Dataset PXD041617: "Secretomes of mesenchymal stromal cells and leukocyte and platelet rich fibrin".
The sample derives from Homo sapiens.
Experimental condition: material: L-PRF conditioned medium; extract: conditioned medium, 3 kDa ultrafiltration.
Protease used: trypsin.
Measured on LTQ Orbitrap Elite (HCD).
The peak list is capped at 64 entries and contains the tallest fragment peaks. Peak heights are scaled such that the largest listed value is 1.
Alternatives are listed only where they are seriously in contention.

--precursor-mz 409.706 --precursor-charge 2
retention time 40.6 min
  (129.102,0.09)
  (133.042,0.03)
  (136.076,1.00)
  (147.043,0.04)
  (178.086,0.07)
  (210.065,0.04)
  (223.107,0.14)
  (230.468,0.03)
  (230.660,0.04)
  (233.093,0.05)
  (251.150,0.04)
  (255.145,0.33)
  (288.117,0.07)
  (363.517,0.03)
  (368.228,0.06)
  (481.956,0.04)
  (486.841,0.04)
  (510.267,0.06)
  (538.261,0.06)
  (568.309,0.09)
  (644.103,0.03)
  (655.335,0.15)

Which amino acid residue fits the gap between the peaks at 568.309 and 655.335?
A gap of 87.026 fits serine (S), residue mass 87.032.

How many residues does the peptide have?
Length: 7 residues.

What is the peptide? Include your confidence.
YSAELHV, 95%

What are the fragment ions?
mz,ion
136.076,immonium Y
223.107,a2
233.093,b2-H2O
251.150,internal LH
255.145,y2
288.117,internal SAE
368.228,y3
568.309,y5
655.335,y6

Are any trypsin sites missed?
No, none.

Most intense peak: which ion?
You are looking at immonium Y at m/z 136.076, which corresponds to the immonium ion of tyrosine.

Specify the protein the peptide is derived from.
Carbonic anhydrase 1 (CA1, P00915), residues 115 to 121.